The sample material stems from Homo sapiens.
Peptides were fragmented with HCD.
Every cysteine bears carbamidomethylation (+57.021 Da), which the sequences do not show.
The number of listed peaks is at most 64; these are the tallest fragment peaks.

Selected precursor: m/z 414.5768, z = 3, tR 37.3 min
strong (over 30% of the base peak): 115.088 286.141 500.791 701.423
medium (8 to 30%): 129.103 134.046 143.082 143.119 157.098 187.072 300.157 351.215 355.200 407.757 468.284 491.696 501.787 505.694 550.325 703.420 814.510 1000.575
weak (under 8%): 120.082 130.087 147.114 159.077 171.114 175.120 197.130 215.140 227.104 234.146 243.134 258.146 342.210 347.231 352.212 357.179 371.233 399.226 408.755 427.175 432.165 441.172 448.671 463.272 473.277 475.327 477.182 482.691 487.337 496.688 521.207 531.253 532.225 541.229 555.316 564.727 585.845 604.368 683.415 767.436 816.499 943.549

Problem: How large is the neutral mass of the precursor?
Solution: Neutral mass = 3 × (m/z − 1.00728) = 1240.709 Da.

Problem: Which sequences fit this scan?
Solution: {"AAVGELPEKSKL": "very high, 99%"}

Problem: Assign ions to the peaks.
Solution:
115.088,a2
129.103,int VG-CO
143.082,b2
143.119,int AV-CO
157.098,int VG
159.077,int GE-CO
171.114,int AV
187.072,int GE
215.140,int EL-CO
227.104,int PE
243.134,int EL
258.146,int EK
286.141,int VGE
300.157,int GEL
342.210,y6-H2O 2+
347.231,y3
351.215,y6 2+
355.200,int PEK
357.179,int AVGE
399.226,int VGEL
407.757,y7 2+
463.272,y8-H2O 2+
468.284,int LPEK
473.277,int EKSK
475.327,y4
500.791,y9 2+
550.325,y10 2+
585.845,y11 2+
604.368,y5
683.415,y6-H2O
701.423,y6
814.510,y7
943.549,y8
1000.575,y9

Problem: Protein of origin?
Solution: C-type lectin domain family 4 member M (CLEC4M, Q9H2X3), residues 121 to 132 (other genes whose proteins hold it: 1).

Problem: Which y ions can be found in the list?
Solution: y3, y4, y5, y6, y7, y8, y9, y10 and y11.